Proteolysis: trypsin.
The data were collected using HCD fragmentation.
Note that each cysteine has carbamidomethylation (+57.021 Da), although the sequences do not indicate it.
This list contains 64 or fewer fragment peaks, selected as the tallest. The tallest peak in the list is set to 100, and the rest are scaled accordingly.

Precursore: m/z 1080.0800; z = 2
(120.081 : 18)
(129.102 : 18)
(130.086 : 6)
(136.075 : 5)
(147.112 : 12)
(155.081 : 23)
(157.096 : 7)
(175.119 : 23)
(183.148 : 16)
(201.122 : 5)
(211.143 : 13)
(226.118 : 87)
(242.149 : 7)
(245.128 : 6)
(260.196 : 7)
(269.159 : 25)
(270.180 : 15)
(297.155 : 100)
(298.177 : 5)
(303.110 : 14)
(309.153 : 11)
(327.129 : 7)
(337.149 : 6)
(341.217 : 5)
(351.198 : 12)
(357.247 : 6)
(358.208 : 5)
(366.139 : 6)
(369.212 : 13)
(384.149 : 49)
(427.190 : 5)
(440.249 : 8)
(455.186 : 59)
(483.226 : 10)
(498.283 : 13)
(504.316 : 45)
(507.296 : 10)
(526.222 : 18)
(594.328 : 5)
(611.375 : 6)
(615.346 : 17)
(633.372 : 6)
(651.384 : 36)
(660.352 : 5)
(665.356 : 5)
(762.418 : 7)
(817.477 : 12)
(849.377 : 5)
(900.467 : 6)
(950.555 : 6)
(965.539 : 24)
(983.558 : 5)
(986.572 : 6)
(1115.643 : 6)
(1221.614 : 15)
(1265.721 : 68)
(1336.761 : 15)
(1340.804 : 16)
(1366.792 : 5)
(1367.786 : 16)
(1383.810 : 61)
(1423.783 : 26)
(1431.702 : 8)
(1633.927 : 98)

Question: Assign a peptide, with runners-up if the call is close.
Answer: (carb)-GEPGAAPLSAPAFSLVFPFLK (confidence 99%)

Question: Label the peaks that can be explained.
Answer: 147.112 = y1 +K; 260.196 = y2 +L; 504.316 = y4 +PF; 651.384 = y5 +F; 1265.721 = y11; 1336.761 = y12 +A; 1423.783 = y13 +S; 1633.927 = y15 +PL; 965.539 = y19++; 327.129 = b3 +(carb)-GEP; 384.149 = b4 +G; 455.186 = b5 +A; 526.222 = b6 +A; 129.102 = y1-H2O; 130.086 = y1-NH3; 366.139 = b4-H2O; 427.190 = a5; 155.081 = internal PG; 183.148 = internal PL-CO; 201.122 = internal LS; 211.143 = internal PL; 226.118 = internal PGA; 245.128 = internal FP; 297.155 = internal PGAA; 298.177 = internal PLS; 358.208 = internal PFL; 369.212 = internal APLS; 615.346 = internal PAFSLV; 120.081 = immonium F

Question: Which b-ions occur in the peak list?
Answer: b3, b4, b5 and b6.

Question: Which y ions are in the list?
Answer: y1, y2, y4, y5, y11, y12, y13, y15 and y19.